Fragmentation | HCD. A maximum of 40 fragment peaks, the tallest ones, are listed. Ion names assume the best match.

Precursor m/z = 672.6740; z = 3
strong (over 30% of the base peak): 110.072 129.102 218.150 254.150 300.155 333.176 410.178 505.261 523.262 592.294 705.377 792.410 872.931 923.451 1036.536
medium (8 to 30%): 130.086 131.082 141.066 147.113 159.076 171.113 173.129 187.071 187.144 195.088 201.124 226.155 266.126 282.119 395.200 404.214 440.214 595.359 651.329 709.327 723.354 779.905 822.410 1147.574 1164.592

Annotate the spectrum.
  147.113 y1 +K
  218.150 y2 +A
  333.176 y3 +D
  404.214 y4 +A
  505.261 y5 +T
  592.294 y6 +S
  705.377 y7 +L
  792.410 y8 +S
  923.451 y9 +M
  1036.536 y10 +L
  1164.592 y11 +Q
  651.329 y12 2+ +H
  723.354 y14 2+ +SG
  779.905 y15 2+ +I
  872.931 y17 2+ +GE
  159.076 b2 +GT
  129.102 y1-H2O
  130.086 y1-NH3
  201.124 y2-NH3
  1147.574 y11-NH3
  141.066 b2-H2O
  254.150 b3-H2O
  440.214 b5-H2O
  131.082 a2
  171.113 internal-LG
  187.071 internal-GE
  195.088 internal-GH
  266.126 internal-HQ
  282.119 internal-SGH
  300.155 internal-LGE
  410.178 internal-SGHQ
  110.072 immonium H

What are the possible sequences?
GTLGEISGHQLMSLSTADAK, probability 0.99

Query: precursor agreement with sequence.
The theoretical m/z is 672.6737, which gives an error of +0.4 ppm.

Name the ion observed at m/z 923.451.
What appears at m/z 923.451 is y9, namely the last 9 residues (MSLSTADAK), charge 1+.

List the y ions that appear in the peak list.
y1, y2, y3, y4, y5, y6, y7, y8, y9, y10, y11, y12, y14, y15 and y17.